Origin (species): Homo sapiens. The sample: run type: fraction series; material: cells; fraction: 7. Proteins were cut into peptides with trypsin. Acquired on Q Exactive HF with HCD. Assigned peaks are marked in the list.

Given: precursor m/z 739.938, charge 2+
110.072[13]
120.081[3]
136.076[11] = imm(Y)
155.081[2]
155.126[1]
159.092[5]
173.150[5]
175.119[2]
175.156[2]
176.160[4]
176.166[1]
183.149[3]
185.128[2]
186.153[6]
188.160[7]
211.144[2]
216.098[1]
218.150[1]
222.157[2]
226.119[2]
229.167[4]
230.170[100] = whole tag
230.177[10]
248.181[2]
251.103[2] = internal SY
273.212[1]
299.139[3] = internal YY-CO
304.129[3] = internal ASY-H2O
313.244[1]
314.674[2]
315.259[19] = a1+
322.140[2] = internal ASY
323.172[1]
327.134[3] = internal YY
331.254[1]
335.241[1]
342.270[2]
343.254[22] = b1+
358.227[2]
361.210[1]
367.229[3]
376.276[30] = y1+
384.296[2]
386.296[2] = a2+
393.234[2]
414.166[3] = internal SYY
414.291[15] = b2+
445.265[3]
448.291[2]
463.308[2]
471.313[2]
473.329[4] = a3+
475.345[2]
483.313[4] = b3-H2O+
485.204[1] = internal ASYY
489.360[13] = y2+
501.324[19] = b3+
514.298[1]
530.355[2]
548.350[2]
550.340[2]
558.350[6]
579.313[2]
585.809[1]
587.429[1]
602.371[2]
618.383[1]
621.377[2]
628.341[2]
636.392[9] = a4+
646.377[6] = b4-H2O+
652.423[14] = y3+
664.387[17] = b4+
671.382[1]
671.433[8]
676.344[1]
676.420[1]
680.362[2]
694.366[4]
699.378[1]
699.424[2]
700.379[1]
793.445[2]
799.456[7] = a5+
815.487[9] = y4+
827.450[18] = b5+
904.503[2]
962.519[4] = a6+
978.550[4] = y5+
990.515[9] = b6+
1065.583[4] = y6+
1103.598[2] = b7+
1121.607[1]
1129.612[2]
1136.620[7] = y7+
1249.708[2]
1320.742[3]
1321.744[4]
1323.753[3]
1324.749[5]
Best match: [TMT6plex]-IASYYYLK[TMT6plex]
How sure: 0.99
Modified residues: a TMT 6/10/11-plex tag on the N-terminus and a TMT 6/10/11-plex tag on K8
Chemical formula: C67[13C]8H113N11[15N]2O17
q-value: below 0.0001
Protein match: Activating signal cointegrator 1 complex subunit 3 (ASCC3, Q8N3C0)
Residues: 1818-1825
Organism: Homo sapiens
Stretches of unproven order: none